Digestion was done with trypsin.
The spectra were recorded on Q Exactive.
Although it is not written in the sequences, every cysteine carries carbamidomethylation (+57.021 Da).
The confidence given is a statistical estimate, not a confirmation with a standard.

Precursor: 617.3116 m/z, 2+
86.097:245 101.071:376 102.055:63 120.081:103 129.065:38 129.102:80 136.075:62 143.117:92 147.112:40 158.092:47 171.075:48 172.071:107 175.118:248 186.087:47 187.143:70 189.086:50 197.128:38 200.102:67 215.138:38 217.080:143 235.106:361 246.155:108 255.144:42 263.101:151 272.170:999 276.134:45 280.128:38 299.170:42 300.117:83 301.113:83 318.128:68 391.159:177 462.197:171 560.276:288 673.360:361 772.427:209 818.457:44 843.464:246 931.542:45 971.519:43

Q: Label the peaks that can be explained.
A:
imm(L/I): 86.10
imm(Q): 101.07
imm(E): 102.06
imm(F): 120.08
y1-NH3: 158.09
y1: 175.12
internal GQ: 186.09
internal QA: 200.10
a2: 235.11
y2: 246.16
b2: 263.10
internal FQ: 276.13
internal QAV: 299.17
b3: 391.16
b4: 462.20
y5: 560.28
y6: 673.36
y7: 772.43
y8: 843.46
y9: 971.52

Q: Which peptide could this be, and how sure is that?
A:
#1 DFQAVIGQEAR [0.99]